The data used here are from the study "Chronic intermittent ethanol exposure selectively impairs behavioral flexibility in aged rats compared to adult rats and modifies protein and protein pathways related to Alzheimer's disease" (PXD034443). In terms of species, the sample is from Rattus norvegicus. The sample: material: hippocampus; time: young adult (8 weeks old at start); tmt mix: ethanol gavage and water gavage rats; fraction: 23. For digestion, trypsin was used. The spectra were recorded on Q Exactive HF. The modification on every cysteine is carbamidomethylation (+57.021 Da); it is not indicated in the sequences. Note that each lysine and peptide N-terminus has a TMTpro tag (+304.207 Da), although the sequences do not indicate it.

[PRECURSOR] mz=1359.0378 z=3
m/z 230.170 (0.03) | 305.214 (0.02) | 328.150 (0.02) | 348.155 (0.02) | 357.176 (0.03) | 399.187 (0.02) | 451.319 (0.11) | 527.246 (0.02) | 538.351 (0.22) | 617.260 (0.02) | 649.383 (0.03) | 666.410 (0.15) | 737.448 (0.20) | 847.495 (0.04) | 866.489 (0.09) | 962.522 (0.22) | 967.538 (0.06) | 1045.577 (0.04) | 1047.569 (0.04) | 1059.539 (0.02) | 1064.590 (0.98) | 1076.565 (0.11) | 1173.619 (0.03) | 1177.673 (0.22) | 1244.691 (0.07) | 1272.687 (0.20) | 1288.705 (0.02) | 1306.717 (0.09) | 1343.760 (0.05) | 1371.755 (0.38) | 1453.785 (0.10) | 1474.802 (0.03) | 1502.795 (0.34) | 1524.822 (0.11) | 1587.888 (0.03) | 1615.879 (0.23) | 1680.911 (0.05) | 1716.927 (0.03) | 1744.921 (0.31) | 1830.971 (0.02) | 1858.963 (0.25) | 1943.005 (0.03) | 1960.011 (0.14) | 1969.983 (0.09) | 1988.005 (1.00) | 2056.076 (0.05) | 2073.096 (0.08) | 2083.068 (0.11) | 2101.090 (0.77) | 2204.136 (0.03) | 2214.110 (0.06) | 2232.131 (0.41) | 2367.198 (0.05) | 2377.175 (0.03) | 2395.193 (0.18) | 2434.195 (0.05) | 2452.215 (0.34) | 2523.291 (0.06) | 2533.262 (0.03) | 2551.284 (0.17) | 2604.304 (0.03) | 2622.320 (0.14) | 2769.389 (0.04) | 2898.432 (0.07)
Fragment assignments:
305.214 whole tag
328.150 int. PTE
348.155 int. AFE
357.176 int. LEN
399.187 int. PTEA
451.319 y1
527.246 int. PTEAQ
538.351 y2
649.383 y3-NH3
666.410 y3
737.448 y4
847.495 b5
866.489 y5
962.522 b6
967.538 y6
1047.569 y7-NH3
1059.539 b7-NH3
1064.590 y7
1076.565 b7
1173.619 b8
1177.673 y8
1244.691 a9
1272.687 b9
1288.705 y9-H2O
1306.717 y9
1343.760 a10
1371.755 b10
1453.785 y10
1474.802 a11
1502.795 b11
1524.822 y11
1587.888 a12
1615.879 b12
1680.911 y13
1716.927 a13
1744.921 b13
1830.971 a14
1858.963 b14
1960.011 a15
1969.983 b15-H2O
1988.005 b15
2073.096 a16
2083.068 b16-H2O
2101.090 b16
2204.136 a17
2214.110 b17-H2O
2232.131 b17
2367.198 a18
2377.175 b18-H2O
2395.193 b18
2434.195 b19-H2O
2452.215 b19
2523.291 a20
2533.262 b20-H2O
2551.284 b20
2604.304 b21-H2O
2622.320 b21
2769.389 b22
2898.432 b23
Sequence: SAIRDDNPVVMLENELMYGVAFELPTEAQSK (0.99)
Chemical formula: C167[13C]14H290N40[15N]4O57S2
Calculated mass: 4074.0939 Da
Mass error: -0.6 ppm
Matched intensity: 98%
Neutral mass: 4074.092 Da
Residues whose order the peaks leave open: S1-D5